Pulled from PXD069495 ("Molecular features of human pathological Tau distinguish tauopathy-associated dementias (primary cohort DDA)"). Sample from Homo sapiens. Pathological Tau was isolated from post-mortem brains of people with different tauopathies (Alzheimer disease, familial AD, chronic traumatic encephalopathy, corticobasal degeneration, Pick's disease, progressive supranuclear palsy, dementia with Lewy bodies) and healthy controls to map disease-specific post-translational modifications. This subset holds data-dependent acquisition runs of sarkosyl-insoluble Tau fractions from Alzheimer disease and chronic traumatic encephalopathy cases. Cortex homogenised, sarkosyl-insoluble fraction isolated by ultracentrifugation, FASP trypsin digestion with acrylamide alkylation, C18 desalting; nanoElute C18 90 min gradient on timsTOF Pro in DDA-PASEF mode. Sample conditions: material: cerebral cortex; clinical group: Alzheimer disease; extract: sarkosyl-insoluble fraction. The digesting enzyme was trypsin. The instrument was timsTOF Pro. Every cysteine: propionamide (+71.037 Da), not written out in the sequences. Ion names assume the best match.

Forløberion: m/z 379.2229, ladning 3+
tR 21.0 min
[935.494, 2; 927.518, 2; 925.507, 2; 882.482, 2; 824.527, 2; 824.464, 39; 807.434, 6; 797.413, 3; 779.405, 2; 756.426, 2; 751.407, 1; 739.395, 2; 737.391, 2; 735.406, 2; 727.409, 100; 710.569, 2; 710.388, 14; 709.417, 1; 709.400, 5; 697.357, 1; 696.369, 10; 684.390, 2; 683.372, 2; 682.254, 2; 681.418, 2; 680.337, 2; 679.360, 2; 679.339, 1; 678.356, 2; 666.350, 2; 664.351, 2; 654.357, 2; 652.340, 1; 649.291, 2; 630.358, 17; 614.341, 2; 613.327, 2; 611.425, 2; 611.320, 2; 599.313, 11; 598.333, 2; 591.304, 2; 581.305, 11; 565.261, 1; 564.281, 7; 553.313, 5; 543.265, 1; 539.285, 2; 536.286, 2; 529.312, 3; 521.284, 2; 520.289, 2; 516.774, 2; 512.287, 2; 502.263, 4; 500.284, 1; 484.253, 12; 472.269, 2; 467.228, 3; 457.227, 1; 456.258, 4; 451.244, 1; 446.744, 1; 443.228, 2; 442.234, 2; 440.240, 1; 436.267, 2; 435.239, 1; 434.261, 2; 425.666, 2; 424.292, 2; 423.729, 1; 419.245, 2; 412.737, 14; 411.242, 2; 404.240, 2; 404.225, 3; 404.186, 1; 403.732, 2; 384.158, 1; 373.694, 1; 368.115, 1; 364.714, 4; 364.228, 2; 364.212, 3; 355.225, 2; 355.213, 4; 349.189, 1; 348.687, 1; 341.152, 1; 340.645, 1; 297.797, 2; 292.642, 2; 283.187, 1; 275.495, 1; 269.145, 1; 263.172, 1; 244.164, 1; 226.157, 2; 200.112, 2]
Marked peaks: 244.16: y2 +PK | 529.31: y4 +RE | 630.36: y5 +T | 727.41: y6 +P | 364.21: y6(2+) | 824.46: y7 +P | 412.74: y7(2+) | 275.50: y7(3+) | 925.51: y8 +T | 446.74: b8(2+) | 226.16: y2-18 | 512.29: y4-17 | 613.33: y5-17 | 709.40: y6-18 | 710.39: y6-17 | 807.43: y7-17 | 403.73: y7-18(2+) | 404.23: y7-17(2+) | 484.25: PTRE internal | 581.31: PPTRE internal | 678.36: PPTREP internal
Putative peptide: LPTPPTREPK - 0.99
Modifications: none
Molecular formula: C51H86N14O15
Intensity explained: 58%
Backbone bonds with an ion: 6 of 9
Species: Homo sapiens
Neutral mass: 1134.647 Da